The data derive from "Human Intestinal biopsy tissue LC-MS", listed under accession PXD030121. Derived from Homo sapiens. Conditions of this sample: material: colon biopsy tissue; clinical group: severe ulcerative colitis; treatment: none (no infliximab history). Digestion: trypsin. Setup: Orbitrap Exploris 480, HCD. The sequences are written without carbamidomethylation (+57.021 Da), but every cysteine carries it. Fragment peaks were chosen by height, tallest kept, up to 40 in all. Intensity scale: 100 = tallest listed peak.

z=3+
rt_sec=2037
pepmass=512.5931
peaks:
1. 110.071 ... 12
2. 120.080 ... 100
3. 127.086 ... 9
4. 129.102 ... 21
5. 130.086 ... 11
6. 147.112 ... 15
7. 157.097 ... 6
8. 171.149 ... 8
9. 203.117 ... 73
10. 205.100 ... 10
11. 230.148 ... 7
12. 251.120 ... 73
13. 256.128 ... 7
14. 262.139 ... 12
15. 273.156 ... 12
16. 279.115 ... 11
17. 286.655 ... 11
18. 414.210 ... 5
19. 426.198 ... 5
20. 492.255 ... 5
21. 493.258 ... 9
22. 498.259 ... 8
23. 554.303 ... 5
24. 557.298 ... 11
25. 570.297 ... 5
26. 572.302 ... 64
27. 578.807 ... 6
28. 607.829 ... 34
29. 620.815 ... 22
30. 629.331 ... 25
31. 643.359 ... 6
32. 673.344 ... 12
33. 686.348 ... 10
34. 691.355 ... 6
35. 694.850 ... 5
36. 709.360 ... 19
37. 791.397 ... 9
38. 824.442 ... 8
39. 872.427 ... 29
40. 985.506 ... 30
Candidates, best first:
  FMTK[+43.0058]IYHPNVDK (0.90)
Mods: carbamylation on K4
Molecular formula: C70H106N18O19S
Theoretical neutral mass: 1534.7602 Da
Share of listed intensity explained: 69%
Backbone bonds with an ion: 9 of 11
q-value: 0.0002
Stretches of unproven order: P8-V10
Annotation:
imm F 120.080
a2 251.120
y5 572.302
y8 985.506
y7 872.427
y10 2+ 629.331
y10-NH3 2+ 620.815
y1-H2O 129.102
y6 709.360
y1 147.112
internal TK[+43.0058] 273.156
y2 262.139
imm H 110.071
y1-NH3 130.086
b2 279.115
y5 2+ 286.655
y8 2+ 493.258
y9 2+ 578.807
y6-H2O 691.355
y11 2+ 694.850
y9-NH3 2+ 570.297
b6 2+ 414.210
internal PNVD 426.198